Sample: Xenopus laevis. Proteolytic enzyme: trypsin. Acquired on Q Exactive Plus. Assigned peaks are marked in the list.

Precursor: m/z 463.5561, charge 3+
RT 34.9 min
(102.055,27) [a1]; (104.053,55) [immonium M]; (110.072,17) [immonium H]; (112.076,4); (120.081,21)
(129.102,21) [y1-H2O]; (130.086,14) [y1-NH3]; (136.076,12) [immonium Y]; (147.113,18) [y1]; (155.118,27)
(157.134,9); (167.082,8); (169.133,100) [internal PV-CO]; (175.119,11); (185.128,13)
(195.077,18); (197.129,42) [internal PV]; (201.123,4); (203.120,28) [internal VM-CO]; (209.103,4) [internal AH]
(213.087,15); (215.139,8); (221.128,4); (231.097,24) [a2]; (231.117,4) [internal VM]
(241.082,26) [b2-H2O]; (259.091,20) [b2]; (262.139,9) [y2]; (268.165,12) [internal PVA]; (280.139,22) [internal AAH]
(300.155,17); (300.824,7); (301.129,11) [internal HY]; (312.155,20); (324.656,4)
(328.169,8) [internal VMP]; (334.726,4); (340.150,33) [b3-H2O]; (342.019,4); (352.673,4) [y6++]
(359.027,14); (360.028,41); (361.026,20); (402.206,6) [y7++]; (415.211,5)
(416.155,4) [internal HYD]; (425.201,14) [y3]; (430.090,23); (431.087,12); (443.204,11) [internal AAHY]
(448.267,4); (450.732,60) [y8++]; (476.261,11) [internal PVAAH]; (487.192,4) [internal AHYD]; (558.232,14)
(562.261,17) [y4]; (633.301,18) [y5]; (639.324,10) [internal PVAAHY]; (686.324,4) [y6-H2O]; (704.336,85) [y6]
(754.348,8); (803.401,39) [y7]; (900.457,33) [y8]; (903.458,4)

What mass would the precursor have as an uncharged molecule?
1387.646 Da [(m/z − 1.00728) × 3].

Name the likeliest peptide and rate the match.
{"EEVMPVAAHYDK": "99%"}

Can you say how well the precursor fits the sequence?
The deviation from the calculated m/z of 463.5553 is +1.6 ppm.

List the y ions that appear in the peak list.
y1, y2, y3, y4, y5, y6, y7 and y8.

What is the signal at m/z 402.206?
For m/z 402.206, the assignment is y7++: the last 7 residues (VAAHYDK), charge 2+.

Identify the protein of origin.
Medium-chain specific acyl-CoA dehydrogenase, mitochondrial (acadm.L, Q6DEB8), residues 60 to 71 (shared; other genes: 1).